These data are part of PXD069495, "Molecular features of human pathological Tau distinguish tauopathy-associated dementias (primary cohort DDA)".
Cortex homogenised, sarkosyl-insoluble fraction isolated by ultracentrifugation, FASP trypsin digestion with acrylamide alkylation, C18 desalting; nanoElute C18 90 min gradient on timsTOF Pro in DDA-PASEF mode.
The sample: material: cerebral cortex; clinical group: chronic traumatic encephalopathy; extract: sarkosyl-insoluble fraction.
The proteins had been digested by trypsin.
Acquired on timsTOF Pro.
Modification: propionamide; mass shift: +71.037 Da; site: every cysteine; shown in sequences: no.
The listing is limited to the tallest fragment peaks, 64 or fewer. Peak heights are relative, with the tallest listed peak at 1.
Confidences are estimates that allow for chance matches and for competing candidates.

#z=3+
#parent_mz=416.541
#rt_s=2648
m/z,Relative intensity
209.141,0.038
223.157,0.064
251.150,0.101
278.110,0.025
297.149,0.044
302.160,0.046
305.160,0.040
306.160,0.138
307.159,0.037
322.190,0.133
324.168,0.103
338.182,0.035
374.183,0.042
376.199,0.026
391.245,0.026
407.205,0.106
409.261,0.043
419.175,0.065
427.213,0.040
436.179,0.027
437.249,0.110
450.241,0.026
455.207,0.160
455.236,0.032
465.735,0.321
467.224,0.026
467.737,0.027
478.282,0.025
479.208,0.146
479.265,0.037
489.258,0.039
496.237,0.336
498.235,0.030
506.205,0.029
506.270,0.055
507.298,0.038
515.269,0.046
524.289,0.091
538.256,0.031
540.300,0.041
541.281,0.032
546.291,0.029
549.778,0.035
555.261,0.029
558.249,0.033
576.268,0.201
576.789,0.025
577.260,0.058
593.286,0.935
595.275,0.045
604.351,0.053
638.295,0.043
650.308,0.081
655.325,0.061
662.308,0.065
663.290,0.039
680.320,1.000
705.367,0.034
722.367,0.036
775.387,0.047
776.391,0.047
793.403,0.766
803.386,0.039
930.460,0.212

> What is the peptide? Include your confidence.
#1 MSVHLSPCFR (0.99)

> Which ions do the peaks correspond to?
y2 (322.190), y3 (496.237), y4 (593.286), y4++ (297.149), y5 (680.320), y6 (793.403), y7 (930.460), y7++ (465.735), y8++ (515.269), b4 (455.207), b6 (655.325), y2-NH3 (305.160), y3-NH3 (479.208), y5-H2O (662.308), y5-NH3 (663.290), y6-H2O (775.387), y9-H2O++ (549.778), a4 (427.213), int HL-CO (223.157), int HL (251.150), int SVH (324.168), int HLS (338.182), int PCF (419.175), int SVHL (437.249), int SPCF (506.205), y6-H2O 13C (776.391)

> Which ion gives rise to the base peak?
For m/z 680.320, the assignment is y5: the last 5 residues (SPCFR), charge 1+.

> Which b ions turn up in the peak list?
b4 and b6.

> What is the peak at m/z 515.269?
For m/z 515.269, the assignment is y8++: the last 8 residues (VHLSPCFR), charge 2+.

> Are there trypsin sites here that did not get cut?
Count: 0.